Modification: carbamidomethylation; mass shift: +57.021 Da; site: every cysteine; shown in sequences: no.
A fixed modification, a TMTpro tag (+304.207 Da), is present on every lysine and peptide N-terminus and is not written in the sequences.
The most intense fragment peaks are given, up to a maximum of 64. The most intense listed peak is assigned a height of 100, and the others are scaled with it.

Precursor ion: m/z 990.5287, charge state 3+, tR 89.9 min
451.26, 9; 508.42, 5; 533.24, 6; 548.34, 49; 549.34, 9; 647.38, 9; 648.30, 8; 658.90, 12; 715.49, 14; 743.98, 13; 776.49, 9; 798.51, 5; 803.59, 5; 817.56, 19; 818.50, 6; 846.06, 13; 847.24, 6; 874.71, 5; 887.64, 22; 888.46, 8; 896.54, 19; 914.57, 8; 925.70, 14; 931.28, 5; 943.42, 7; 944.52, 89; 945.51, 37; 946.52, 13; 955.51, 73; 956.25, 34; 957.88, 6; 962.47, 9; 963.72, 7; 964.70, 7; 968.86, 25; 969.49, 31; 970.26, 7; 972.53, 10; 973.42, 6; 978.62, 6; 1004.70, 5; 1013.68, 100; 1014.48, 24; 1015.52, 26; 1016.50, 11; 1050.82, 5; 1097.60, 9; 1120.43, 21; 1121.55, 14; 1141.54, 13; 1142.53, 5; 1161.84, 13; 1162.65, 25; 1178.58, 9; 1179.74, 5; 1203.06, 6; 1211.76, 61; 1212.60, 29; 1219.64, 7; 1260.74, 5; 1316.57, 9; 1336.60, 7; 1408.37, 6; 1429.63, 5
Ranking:
#1 LN[+0.9840]DGHFMPVLGFGTYAPAEVPK	good
Modified residues: deamidation on N2 | Theoretical neutral mass: 2968.5654 Da | Mass error: -0.4 ppm | Explained intensity: 64% | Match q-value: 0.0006 | Measured neutral mass: 2968.564 Da | Order not fixed by the main ion series: L1-N2, D3-M7, P8-V9, P17-A18
Ion assignments:
* 451.26 = y1+
* 548.34 = y2+
* 647.38 = y3+
* 776.49 = y4+
* 944.52 = y6+
* 1015.52 = y7+
* 508.42 = y7++
* 1178.58 = y8+
* 1336.60 = y10+
* 925.70 = y15++
* 533.24 = b2+
* 1120.43 = b7+
* 1316.57 = b9+
* 658.90 = b9++
* 1429.63 = b10+
* 715.49 = b10++
* 743.98 = b11++
* 817.56 = b12++
* 846.06 = b13++
* 896.54 = b14++
* 1013.68 = b16++
* 1097.60 = b18++
* 1211.76 = b20++
* 972.53 = b6-NH3+
* 887.64 = b14-H2O++
* 968.86 = b15-H2O++
* 1161.84 = y19++ or b19++
* 549.34 = y2+ 13C
* 945.51 = y6+ 13C
* 973.42 = b6-NH3+ 13C
* 1016.50 = y7+ 13C
* 1121.55 = b7+ 13C
* 1179.74 = y8+ 13C

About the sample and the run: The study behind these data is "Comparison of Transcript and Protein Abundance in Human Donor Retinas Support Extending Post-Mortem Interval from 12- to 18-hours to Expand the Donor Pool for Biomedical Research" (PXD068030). The sample was taken from Homo sapiens. Conditions of this sample: material: retina (macular punch inferior to fovea); mixed in multiplex: post-mortem interval 12 h and 18 h, 7 donors; fraction: high pH fraction 31% acetonitrile. Proteins were digested with trypsin. Which instrument and fragmentation? Orbitrap Eclipse and CID. Fragment tolerance: 0.5 m/z.